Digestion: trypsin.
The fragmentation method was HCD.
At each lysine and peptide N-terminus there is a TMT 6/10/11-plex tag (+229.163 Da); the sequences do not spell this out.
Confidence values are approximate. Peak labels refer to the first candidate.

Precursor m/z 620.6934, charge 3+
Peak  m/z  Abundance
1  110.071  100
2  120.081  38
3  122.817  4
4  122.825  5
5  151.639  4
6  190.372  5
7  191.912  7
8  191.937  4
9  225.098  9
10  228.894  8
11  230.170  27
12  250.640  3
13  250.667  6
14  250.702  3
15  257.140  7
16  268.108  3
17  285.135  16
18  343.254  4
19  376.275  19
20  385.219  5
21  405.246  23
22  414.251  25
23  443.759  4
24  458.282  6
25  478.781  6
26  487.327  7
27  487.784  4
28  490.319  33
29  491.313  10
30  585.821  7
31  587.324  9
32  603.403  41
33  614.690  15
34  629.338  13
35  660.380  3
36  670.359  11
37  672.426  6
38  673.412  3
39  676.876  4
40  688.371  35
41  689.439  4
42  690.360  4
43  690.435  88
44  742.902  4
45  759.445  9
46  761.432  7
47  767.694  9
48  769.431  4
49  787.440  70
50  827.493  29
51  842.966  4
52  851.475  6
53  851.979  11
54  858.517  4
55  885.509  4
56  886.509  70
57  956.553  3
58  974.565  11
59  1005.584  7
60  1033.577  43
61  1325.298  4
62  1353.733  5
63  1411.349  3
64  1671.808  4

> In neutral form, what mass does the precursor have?
Neutral mass: 1859.058 Da; formula: (m/z − 1.00728) × 3.

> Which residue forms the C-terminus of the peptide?
That is lysine (K).

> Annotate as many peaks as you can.
y1 +K (376.28) | y2 +N (490.32) | y3 +L (603.40) | y4 +S (690.44) | y5 +H (827.49) | y5++ (414.25) | y6 +F (974.57) | y6++ (487.78) | b1 +I (343.25) | b2 +D (458.28) | b3 +E (587.32) | b4 +T (688.37) | b5 +V (787.44) | b6 +V (886.51) | b7 +F (1033.58) | b8++ +H (585.82) | b9++ +S (629.34) | b11++ +LN (742.90) | y4-H2O (672.43) | y4-NH3 (673.41) | y5-H2O++ (405.25) | y6-H2O (956.55) | y6-H2O++ (478.78) | b4-H2O (670.36) | b5-H2O (769.43) | b10-H2O++ (676.88) | a4 (660.38) | a5 (759.45) | a6 (858.52) | a7 (1005.58) | precursor-H2O+++ (614.69) | int HS (225.10) | int FH-CO (257.14) | int FH (285.14) | imm H (110.07) | imm F (120.08) | intact tag (230.17)

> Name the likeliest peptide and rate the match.
IDETVVFHSLNK
Reliability: almost certain

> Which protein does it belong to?
ATP-dependent Clp protease ATP-binding subunit (CYJ91_12930, A0AAP8LV19), residues 716 to 727; it is shared, with other genes numbering 3.